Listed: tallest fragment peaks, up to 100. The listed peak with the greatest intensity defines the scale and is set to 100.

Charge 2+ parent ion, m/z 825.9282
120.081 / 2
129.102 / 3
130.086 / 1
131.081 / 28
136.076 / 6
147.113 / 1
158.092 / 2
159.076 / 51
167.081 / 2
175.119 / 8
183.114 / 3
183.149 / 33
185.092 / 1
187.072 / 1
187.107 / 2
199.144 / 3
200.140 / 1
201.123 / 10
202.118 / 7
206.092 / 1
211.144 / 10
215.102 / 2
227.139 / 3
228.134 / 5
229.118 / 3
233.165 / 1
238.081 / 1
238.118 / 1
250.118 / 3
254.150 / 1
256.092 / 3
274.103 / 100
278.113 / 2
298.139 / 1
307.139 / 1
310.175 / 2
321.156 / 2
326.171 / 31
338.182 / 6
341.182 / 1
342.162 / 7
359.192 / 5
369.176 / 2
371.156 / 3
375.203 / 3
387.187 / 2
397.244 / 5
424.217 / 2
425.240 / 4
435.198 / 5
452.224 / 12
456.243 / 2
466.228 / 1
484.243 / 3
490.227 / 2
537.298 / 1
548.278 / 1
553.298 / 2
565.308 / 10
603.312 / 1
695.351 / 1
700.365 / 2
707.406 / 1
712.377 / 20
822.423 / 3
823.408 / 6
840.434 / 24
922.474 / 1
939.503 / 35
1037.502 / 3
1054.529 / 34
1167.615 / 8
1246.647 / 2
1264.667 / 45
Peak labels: 175.119 [y1 +R] | 338.182 [y2 +Y] | 452.224 [y3 +N] | 565.308 [y4 +I] | 712.377 [y5 +F] | 840.434 [y6 +Q] | 939.503 [y7 +V] | 1054.529 [y8 +D] | 1167.615 [y9 +I] | 1264.667 [y10 +P] | 159.076 [b2 +SA] | 274.103 [b3 +D] | 387.187 [b4 +L] | 484.243 [b5 +P] | 158.092 [y1-NH3] | 321.156 [y2-NH3] | 435.198 [y3-NH3] | 548.278 [y4-NH3] | 695.351 [y5-NH3] | 823.408 [y6-NH3] | 922.474 [y7-NH3] | 1037.502 [y8-NH3] | 1246.647 [y10-H2O] | 256.092 [b3-H2O] | 369.176 [b4-H2O] | 466.228 [b5-H2O] | 131.081 [a2] | 359.192 [a4] | 456.243 [a5] | 183.149 [int LP-CO] | 187.072 [int AD] | 187.107 [int DV-CO] | 200.140 [int VQ-CO] | 201.123 [int DL-CO] | 211.144 [int LP] | 215.102 [int DV] | 228.134 [int VQ] | 229.118 [int DL] | 250.118 [int NY-CO] | 278.113 [int NY] | 326.171 [int DLP] | 375.203 [int VQF] | 425.240 [int PIDV] | 490.227 [int DVQF] | 553.298 [int PIDVQ] | 700.365 [int PIDVQF] | 120.081 [immonium F] | 136.076 [immonium Y]
Candidates:
- SADLPIDVQFINYR (confidence 0.99)
Calculated mass: 1649.8413 Da
Mass error: +0.3 ppm
Bond coverage: 12 of 13
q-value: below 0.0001
Taxon: Priestia megaterium
Order not fixed by the main ion series: S1-A2

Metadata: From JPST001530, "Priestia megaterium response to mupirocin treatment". Source organism: Priestia megaterium NBRC 15308 = ATCC 14581. The study examines the expression of two isoleucyl-tRNA synthetase genes (ileS1, constitutive; ileS2, stress-induced and conferring mupirocin resistance) in Priestia megaterium. Cells were grown under control conditions and with mupirocin, and their proteomes were analysed. The sample: strain: NBRC 15308 (ATCC 14581). Digestion of the proteins employed trypsin. Instrument: Q Exactive.